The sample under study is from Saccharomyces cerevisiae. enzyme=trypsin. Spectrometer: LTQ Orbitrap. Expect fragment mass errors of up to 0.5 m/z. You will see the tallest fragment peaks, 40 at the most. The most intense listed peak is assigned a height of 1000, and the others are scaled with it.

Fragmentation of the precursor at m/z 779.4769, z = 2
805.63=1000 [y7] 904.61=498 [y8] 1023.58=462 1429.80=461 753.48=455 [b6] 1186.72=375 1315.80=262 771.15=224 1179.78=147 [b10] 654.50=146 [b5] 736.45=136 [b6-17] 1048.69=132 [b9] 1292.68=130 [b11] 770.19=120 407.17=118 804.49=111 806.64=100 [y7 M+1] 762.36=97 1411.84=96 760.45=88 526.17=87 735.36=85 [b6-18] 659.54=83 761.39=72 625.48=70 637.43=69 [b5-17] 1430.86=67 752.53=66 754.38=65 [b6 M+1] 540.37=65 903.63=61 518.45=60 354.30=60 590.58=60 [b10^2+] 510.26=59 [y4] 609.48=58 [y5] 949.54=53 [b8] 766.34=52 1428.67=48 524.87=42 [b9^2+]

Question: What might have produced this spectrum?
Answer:
- K[Label:13C(6)]NEYLVPVVMILK[Label:13C(6)] (very high)

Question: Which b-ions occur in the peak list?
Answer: b5, b6, b8, b9, b10 and b11.

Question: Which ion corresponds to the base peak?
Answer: The ion observed at m/z 805.63 is y7. It represents the last 7 residues (PVVMILK), charge 1+.